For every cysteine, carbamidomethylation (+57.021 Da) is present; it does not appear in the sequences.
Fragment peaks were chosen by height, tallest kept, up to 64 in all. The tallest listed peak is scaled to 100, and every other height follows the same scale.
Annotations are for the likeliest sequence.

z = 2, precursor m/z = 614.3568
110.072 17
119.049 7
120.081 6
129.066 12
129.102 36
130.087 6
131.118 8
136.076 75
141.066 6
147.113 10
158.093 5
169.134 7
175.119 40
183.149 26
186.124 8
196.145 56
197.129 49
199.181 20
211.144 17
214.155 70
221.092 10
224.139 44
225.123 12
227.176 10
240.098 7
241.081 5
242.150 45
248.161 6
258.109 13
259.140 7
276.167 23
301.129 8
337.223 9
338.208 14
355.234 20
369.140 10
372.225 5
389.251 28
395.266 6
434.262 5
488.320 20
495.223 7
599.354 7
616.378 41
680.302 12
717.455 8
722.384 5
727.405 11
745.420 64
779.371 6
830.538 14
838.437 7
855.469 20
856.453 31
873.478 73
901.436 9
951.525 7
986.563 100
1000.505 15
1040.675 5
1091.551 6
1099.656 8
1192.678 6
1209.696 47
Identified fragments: {"175.119": "y1 +R", "276.167": "y2 +T", "389.251": "y3 +L", "488.320": "y4 +V", "616.378": "y5 +Q", "745.420": "y6 +E", "873.478": "y7 +Q", "986.563": "y8 +L", "1099.656": "y9 +L", "242.150": "b2 +QL", "355.234": "b3 +L", "158.093": "y1-NH3", "259.140": "y2-NH3", "372.225": "y3-NH3", "599.354": "y5-NH3", "727.405": "y6-H2O", "855.469": "y7-H2O", "856.453": "y7-NH3", "224.139": "b2-H2O", "225.123": "b2-NH3", "337.223": "b3-H2O", "338.208": "b3-NH3", "722.384": "b6-H2O", "214.155": "a2", "199.181": "int LL-CO", "227.176": "int LL", "240.098": "int QE-H2O", "258.109": "int QE"}
Suggested sequence: QLLQEQVLTR (firm, 99%)
Error: +0.6 ppm | Bonds covered: 9 of 9 | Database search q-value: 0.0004 | Precursor neutral mass: 1226.699 Da | Order not fixed by the main ion series: none

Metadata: The study's record names Spodoptera frugiperda and Trichoplusia ni. Conditions of this sample: strain: Sf21; material: cells; extract: tryptic peptides, high pH reversed-phase prefractionated; method: MaxQuant Andromeda peak list, HCD FTMS. Digestion was done with trypsin. Multiply charged fragments may be listed at their singly charged m/z, since the data were charge-deconvoluted.